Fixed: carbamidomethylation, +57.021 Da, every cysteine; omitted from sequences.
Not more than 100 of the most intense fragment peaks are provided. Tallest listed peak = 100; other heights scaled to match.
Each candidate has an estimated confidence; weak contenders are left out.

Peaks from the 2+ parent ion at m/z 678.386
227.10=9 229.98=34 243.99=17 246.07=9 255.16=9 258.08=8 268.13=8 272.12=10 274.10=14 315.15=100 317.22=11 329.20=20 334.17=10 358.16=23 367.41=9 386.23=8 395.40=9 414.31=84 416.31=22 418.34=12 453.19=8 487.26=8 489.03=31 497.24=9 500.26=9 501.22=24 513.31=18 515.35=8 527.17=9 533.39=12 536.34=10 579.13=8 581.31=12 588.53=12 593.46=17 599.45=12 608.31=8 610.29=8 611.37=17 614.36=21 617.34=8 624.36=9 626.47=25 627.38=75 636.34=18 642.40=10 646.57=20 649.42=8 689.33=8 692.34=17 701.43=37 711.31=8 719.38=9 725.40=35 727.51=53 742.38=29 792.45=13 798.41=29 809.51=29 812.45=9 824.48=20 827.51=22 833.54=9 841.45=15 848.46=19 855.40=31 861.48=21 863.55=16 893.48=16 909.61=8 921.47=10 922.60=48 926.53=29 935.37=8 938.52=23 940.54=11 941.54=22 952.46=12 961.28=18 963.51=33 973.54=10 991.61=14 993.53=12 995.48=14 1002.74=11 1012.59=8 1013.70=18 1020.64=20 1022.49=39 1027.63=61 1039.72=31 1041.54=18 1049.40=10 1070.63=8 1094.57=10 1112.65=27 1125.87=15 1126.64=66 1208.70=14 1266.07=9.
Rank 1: TQVTQALLDAAPK
Confidence in the match: 50%
Other candidates: TQVTQAILDAAPK 50%
The sequence fits with Ile and with Leu.
Measured neutral mass: 1354.757 Da
Annotation for the first candidate:
- y2+, 243.99
- y3+, 315.15
- y4+, 386.23
- y5+, 501.22
- y6+, 614.36
- y7+, 727.51
- y8+, 798.41
- y9+, 926.53
- y10+, 1027.63
- y11+, 1126.64
- b2+, 229.98
- b3+, 329.20
- b7+, 742.38
- b8+, 855.40
- b10+, 1041.54
- b11+, 1112.65
- y2-NH3+, 227.10
- b7-NH3+, 725.40
- b9-H2O+, 952.46
- b11-H2O+, 1094.57

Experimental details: The sample analysed here came from Leishmania donovani. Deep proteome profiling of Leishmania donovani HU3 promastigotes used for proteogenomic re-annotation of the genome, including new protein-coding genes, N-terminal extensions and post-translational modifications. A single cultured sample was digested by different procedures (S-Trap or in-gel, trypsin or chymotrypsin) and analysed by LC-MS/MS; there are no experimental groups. Experimental condition: strain: HU3; material: promastigote cells; time: mid-logarithmic growth phase; medium: RPMI with 10% fetal bovine serum and hemin. The proteins were cleaved with trypsin. Instrument used: LTQ Orbitrap Velos. Fragment tolerance: 0.5 m/z.